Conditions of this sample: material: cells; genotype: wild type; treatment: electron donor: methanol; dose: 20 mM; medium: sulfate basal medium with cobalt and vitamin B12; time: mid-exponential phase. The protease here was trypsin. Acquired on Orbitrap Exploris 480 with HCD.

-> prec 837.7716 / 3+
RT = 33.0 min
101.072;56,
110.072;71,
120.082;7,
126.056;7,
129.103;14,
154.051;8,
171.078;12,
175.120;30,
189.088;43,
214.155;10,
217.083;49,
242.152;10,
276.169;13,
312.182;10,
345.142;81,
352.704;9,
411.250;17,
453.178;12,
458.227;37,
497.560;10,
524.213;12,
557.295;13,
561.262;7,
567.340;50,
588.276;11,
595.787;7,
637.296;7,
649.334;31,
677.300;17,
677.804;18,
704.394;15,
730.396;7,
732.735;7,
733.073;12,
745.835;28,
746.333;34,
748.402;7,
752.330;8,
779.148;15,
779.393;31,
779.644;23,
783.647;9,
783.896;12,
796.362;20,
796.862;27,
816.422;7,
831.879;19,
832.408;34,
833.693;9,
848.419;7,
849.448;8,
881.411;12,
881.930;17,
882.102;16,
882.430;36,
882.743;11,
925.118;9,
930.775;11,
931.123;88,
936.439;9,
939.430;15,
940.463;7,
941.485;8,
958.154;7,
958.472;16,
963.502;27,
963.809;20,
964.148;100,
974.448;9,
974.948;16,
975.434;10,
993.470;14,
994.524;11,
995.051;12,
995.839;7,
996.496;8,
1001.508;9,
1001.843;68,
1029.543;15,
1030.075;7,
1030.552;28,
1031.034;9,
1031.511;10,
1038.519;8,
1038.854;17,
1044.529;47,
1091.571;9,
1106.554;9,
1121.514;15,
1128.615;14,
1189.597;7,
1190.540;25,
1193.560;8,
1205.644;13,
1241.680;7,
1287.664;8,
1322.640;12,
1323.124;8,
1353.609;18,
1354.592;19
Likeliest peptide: DAEHALDLAGITVNKNTVPFETR
Estimated probability: 99%
Also possible: nothing close
Formula: C109H175N31O37
Monoisotopic mass: 2510.2765 Da
Bond coverage: 16 of 22
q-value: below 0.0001
Precursor neutral mass: 2510.293 Da
Fragment ions:
imm(H)	110.072
imm(F)	120.082
y1	175.120
y2	276.169
b4	453.178
b5	524.213
b6	637.296
y5	649.334
y6-H2O	730.396
y20+++	732.735
y20+++ iso1	733.073
y6	748.402
b7	752.330
y7-NH3	832.408
y7	849.448
b9	936.439
y8	963.502
b10	993.470
y19++	1030.075
y9	1091.571
b11	1106.554
b12-H2O	1189.597
y10	1205.644
y11-NH3	1287.664